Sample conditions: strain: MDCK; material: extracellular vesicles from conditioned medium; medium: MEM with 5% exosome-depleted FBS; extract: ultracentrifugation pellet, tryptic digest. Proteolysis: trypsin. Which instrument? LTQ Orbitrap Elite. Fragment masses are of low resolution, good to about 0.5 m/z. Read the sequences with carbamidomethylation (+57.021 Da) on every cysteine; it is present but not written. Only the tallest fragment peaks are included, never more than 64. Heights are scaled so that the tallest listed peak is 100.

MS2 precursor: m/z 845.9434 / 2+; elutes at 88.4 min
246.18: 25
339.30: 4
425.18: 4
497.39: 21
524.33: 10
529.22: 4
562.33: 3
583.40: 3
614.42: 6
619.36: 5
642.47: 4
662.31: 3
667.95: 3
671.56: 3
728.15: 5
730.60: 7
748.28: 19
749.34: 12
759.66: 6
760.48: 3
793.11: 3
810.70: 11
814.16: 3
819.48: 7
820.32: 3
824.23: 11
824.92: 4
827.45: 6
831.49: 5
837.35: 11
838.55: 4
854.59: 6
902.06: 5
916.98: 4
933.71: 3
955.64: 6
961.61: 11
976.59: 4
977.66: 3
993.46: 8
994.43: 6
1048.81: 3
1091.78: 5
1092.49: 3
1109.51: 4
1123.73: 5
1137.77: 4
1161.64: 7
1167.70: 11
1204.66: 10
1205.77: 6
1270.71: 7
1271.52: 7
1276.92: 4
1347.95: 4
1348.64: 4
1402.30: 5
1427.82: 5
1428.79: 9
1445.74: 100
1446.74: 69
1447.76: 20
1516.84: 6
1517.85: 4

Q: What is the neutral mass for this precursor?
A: With 1.00728 as the proton mass, (m/z − 1.00728) × 2 = 1689.872 Da.

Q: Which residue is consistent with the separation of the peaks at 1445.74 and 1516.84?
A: It works out to 71.10, which fits alanine (A) (residue mass 71.04).

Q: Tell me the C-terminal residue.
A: R (arginine).

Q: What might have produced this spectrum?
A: TALALLDRPSEYDAR (99%)

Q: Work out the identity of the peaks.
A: y2 = 246.18; y4 = 524.33; y7 = 837.35; y8 = 993.46; y8^2 = 497.39; y11^2 = 667.95; b6 = 583.40; b8 = 854.59; b11 = 1167.70; b13 = 1445.74; b14 = 1516.84; y10-NH3 = 1204.66; b4-H2O = 339.30; b9-H2O = 933.71; b13-H2O = 1427.82; b13-NH3 = 1428.79; y8 iso1 = 994.43; y10-NH3 iso1 = 1205.77; b13 iso1 = 1446.74; b14 iso1 = 1517.85

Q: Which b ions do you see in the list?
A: b6, b8, b11, b13 and b14.

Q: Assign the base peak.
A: The annotation at m/z 1445.74 is b13, which stands for the first 13 residues (TALALLDRPSEYD), charge 1+.

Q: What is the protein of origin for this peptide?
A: Annexin A13 (ANXA13, Q29471), residues 79 to 93; the same sequence is also encoded elsewhere (other genes: 4).